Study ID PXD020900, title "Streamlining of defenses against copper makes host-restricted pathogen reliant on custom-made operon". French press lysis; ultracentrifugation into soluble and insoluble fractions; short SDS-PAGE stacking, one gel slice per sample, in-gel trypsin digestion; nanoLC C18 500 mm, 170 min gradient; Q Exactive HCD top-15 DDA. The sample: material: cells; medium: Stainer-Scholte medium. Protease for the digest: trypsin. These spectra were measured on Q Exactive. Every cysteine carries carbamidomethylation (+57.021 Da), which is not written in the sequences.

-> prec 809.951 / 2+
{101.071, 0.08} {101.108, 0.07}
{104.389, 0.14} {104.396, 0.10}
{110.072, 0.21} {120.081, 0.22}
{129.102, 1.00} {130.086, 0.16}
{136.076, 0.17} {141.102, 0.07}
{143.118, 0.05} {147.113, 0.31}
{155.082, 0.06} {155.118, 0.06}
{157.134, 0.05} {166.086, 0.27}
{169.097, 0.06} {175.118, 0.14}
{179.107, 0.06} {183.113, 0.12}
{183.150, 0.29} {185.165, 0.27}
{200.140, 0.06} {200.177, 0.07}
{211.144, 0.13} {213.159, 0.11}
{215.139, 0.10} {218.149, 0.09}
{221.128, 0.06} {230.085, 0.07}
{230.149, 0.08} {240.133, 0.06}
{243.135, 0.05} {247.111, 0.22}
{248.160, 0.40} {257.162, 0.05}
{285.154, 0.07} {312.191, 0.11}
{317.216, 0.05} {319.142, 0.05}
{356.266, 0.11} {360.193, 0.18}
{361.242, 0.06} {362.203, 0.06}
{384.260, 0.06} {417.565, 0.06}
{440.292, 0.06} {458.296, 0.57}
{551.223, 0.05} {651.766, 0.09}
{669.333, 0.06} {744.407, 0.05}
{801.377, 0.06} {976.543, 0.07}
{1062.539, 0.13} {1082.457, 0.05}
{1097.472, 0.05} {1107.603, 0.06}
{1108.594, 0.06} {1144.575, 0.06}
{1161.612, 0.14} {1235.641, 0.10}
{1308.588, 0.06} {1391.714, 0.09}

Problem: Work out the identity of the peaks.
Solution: 101.108: a_1, 120.081: immonium F, 129.102: y_1-H2O, 130.086: y_1-NH3, 147.113: y_1, 200.177: a_2, 211.144: b_2-NH3, 230.149: y_2-H2O, 248.160: y_2, 285.154: internal GVGA, 312.191: internal PIT, 319.142: internal FGN, 356.266: a_4, 361.242: y_3, 384.260: b_4, 440.292: y_4-H2O, 458.296: y_4, 744.407: b_8, 976.543: y_9, 1062.539: b_11, 1144.575: b_12-NH3, 1161.612: b_12, 1235.641: y_12

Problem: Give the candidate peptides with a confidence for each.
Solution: KVGVGAMTFGNVPITK
ID confidence: 99%

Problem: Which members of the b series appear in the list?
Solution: b4, b8, b11 and b12.

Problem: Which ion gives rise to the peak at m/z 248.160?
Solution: The ion observed at m/z 248.160 is y_2. It represents the last 2 residues (TK), charge 1+.